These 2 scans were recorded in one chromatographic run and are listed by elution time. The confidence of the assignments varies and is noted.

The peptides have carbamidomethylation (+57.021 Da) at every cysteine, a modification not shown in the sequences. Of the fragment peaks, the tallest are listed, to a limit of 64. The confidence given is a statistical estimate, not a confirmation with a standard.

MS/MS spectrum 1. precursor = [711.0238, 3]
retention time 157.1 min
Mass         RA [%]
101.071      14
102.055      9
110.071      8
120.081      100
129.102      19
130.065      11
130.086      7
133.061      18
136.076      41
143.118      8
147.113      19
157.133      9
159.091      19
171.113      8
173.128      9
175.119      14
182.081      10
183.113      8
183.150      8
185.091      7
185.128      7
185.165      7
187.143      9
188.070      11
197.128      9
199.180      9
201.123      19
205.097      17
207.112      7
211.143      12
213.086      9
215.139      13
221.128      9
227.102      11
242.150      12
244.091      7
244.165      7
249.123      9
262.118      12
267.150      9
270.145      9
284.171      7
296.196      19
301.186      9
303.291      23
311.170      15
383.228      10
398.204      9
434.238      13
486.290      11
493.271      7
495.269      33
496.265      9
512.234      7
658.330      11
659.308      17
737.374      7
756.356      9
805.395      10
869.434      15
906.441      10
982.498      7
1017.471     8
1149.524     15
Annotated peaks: [(147.113, "y1 +K"), (284.171, "y2 +H"), (495.269, "y4 +PN"), (658.330, "y5 +Y"), (805.395, "y6 +F"), (906.441, "y7 +T"), (1149.524, "y9 +DQ"), (171.113, "b2 +LG"), (512.234, "b5 +T[-18.0106]EE"), (659.308, "b6 +F"), (756.356, "b7 +P"), (869.434, "b8 +L"), (129.102, "y1-H2O"), (130.086, "y1-NH3"), (267.150, "y2-NH3"), (1017.471, "y8-NH3"), (143.118, "a2"), (183.150, "int PL-CO"), (185.091, "int T[-18.0106]E-CO"), (211.143, "int PL"), (213.086, "int T[-18.0106]E"), (221.128, "int TF-CO"), (244.091, "int DQ"), (249.123, "int TF"), (101.071, "imm(Q)"), (102.055, "imm(E)"), (110.071, "imm(H)"), (120.081, "imm(F)"), (136.076, "imm(Y)")]
Call: LGT[-18.0106]EEFPLIDQTFYPNHK
Reliability: 35%
Next best: LGTE[-18.0106]EFPLIDQTFYPNHK (25%); LGTEE[-18.0106]FPLIDQTFYPNHK (25%)
Measured neutral mass: 2130.050 Da

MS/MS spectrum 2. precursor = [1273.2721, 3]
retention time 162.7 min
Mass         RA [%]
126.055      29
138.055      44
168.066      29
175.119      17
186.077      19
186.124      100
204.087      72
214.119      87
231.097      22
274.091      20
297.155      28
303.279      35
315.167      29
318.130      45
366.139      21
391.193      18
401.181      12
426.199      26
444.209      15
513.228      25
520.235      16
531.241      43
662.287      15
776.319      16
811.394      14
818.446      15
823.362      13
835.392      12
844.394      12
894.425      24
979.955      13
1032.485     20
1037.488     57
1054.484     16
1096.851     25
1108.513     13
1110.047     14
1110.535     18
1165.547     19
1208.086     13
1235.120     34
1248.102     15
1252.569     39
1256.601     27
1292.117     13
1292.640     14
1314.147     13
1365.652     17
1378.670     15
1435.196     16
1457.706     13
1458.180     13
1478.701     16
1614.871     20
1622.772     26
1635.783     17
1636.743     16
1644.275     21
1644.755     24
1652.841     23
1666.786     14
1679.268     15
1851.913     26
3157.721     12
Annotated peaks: [(175.119, "y1 +R"), (391.193, "y3 +SE"), (520.235, "y4 +E"), (811.394, "y6 +KY"), (1037.488, "y8 +PE"), (1108.513, "y9 +A"), (1165.547, "y10 +G"), (1252.569, "y11 +S"), (1365.652, "y12 +I"), (979.955, "y17^2+"), (1208.086, "y21^2+"), (1435.196, "y26^2+"), (1478.701, "y27^2+ +S"), (1644.275, "y30^2+ +PSF"), (214.119, "b2 +NV"), (315.167, "b3 +T"), (444.209, "b4 +E"), (531.241, "b5 +S"), (1248.102, "y22-NH3^2+"), (1679.268, "y31-NH3^2+"), (297.155, "b3-H2O"), (426.199, "b4-H2O"), (513.228, "b5-H2O"), (186.124, "a2"), (231.097, "int TE"), (318.130, "int TES")]
Call: NVTESPSFSAGDNPPVLFSSDFR[+0.9840]ISGAPEKYESER
Reliability: 90%
Calculated mass: 3816.7755 Da
Cleavages seen: 17 of 34
Measured neutral mass: 3816.794 Da
Order not fixed by the main ion series: N1-V2, P6-F8, A10-P14, P15-F18, S19-R23, P28-E29, K30-Y31, S33-E34

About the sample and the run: Taxonomy: Homo sapiens. Conditions of this sample: material: brain tissue; clinical group: control. Enzymatic digestion was performed using trypsin. Spectra were recorded on Q Exactive HF using HCD fragmentation.